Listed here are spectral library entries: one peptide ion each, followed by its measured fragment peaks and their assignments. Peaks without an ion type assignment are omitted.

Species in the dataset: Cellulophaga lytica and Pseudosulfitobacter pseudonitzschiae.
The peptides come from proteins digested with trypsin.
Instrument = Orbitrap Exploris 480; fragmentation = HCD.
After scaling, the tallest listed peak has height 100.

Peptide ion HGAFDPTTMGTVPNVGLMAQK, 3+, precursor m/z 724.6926
101.071=2.2(immonium Q)  104.053=17.1(immonium M)  110.071=3.6(immonium H)
129.103=4.6(y1-H2O)  147.113=2.8(y1)  212.104=9.9(PN internal)
233.096=2.5(TM internal)  258.145=2.2(y2-NH3)  272.107=9.5(TMG-H2O internal)
290.116=2.7(TMG internal)  311.172=5.6(VPN internal)  346.210=5.6(y3)
354.657=3.6(b7-H2O^2+)  368.193=3.2(PNVG internal)  405.183=23.9(b8-H2O^2+)
413.193=2.5(b4)  414.188=2.6(b8^2+)  477.250=10.0(y4)
479.263=28.3(y9^2+)  481.279=4.4(PNVGL internal)  499.215=2.5(b10-H2O^2+)
508.220=4.1(b10^2+)  528.220=29.0(b5)  549.738=8.0(b11-H2O^2+)
558.748=4.0(b11^2+)  590.334=3.1(y5)  599.277=2.9(b12-H2O^2+)
612.318=5.7(PNVGLM internal)  647.355=16.9(y6)  708.310=9.3(b7-H2O)
726.321=10.3(b7)  746.426=9.4(y7)  783.350=2.6(b16-NH3^2+)
809.355=20.3(b8-H2O)  827.369=25.4(b8)  860.469=8.0(y8)
957.520=100.0(y9)  1015.431=6.6(b10)  1056.586=4.0(y10)
1098.467=30.8(b11-H2O)  1116.480=8.6(b11)  1197.544=5.7(b12-H2O)
1214.656=5.7(y12)  1215.554=8.9(b12)
Confidence: confident, 99%

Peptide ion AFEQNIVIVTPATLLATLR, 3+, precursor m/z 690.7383
120.081=10.9(immonium F)  141.103=4.8(PA-CO internal)  169.098=8.3(PA internal)
175.120=3.3(y1)  185.166=5.6(IV-CO internal)  191.118=17.7(a2)
199.108=2.6(TP internal)  201.125=3.6(VT internal)  213.160=5.9(IV internal)
219.113=10.7(b2)  252.135=8.1(TPA-H2O internal)  270.146=6.9(TPA internal)
327.205=4.8(NIV internal)  354.139=4.4(EQN-H2O internal)  356.192=2.9(QNI internal)
372.150=2.7(EQN internal)  389.252=7.8(y3)  455.263=4.1(QNIV internal)
460.289=23.2(y4)  469.298=15.6(y9-H2O^2+)  478.301=27.3(y9^2+)
485.236=4.9(EQNI internal)  519.822=2.7(y10-H2O^2+)  528.824=5.7(y10^2+)
573.370=32.8(y5)  590.256=5.1(b5)  686.311=7.0(b6-NH3)
686.460=12.6(y6)  703.342=18.7(b6)  785.382=12.3(b7-NH3)
787.508=26.4(y7)  802.412=21.6(b7)  858.541=16.0(y8)
898.477=6.2(b8-NH3)  915.495=15.3(b8)  937.583=6.0(y9-H2O)
955.593=100.0(y9)  1014.573=5.3(b9)  1056.642=22.0(y10)
1115.616=3.8(b10)  1137.689=2.5(y11-H2O)  1155.710=10.0(y11)
1268.799=5.9(y12)
Confidence: confident, 99%

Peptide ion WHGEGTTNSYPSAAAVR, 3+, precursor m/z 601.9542
110.072=3.9(immonium H)  136.076=42.4(immonium Y)  175.120=5.7(y1)
185.093=3.9(PS internal)  324.147=6.2(b2)  336.196=22.5(y7^2+)
416.266=3.7(y4)  476.699=8.7(b9-H2O^2+)  485.705=5.4(b9^2+)
487.302=8.0(y5)  497.270=3.6(PSAAAV internal)  574.334=16.4(y6)
650.276=3.8(b6-H2O)  653.379=4.2(y7-H2O)  668.277=4.7(b6)
671.384=100.0(y7)  769.323=5.2(b7)  834.458=5.7(y8)
883.366=5.7(b8)  952.388=15.6(b9-H2O)  970.382=10.6(b9)
Confidence: confident, 99%